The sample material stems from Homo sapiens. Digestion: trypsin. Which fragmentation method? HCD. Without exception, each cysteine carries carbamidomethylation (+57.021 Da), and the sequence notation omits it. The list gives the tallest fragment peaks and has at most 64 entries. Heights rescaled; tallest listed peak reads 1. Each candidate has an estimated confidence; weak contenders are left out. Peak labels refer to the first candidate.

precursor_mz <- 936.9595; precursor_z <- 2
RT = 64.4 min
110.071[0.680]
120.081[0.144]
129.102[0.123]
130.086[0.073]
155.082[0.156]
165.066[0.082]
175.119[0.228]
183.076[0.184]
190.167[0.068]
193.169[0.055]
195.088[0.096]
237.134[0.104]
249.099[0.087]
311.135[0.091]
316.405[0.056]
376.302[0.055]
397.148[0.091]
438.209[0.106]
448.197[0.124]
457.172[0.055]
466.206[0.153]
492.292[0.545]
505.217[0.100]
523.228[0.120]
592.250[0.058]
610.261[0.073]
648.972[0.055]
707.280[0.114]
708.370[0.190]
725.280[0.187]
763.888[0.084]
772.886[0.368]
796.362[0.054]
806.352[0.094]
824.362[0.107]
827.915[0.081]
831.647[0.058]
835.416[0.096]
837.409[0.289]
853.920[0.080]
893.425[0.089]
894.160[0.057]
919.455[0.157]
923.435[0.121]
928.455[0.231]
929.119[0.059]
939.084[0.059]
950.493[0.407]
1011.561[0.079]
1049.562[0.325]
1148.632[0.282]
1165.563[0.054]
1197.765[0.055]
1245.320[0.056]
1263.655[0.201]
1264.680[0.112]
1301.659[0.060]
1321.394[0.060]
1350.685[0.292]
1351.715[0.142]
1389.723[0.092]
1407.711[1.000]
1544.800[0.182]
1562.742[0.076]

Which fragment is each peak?
y1 +R = 175.119 | y4 +FGL = 492.292 | y6 +TD = 708.370 | y7 +E = 837.409 | y8 +I = 950.493 | y9 +V = 1049.562 | y10 +V = 1148.632 | y11 +D = 1263.655 | y12 +S = 1350.685 | y13 +G = 1407.711 | y14 +H = 1544.800 | y14(2+) = 772.886 | b4 = 466.206 | b5 +G = 523.228 | b6 +S = 610.261 | b7 +D = 725.280 | b8 +V = 824.362 | b9 +V = 923.435 | b11 +IE = 1165.563 | y13-18 = 1389.723 | y14-18(2+) = 763.888 | y15-18(2+) = 827.915 | b2-18 = 183.076 | b3-18 = 311.135 | b4-18 = 448.197 | b5-18 = 505.217 | b6-18 = 592.250 | b7-18 = 707.280 | b8-18 = 806.352 | a4 = 438.209 | a8 = 796.362 | p-17(2+) = 928.455 | int HG = 195.088 | int HGSD = 397.148 | immonium H = 110.071 | immonium F = 120.081

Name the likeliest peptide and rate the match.
(ac)-ASQHGSDVVIETDFGLR
Probability: 0.99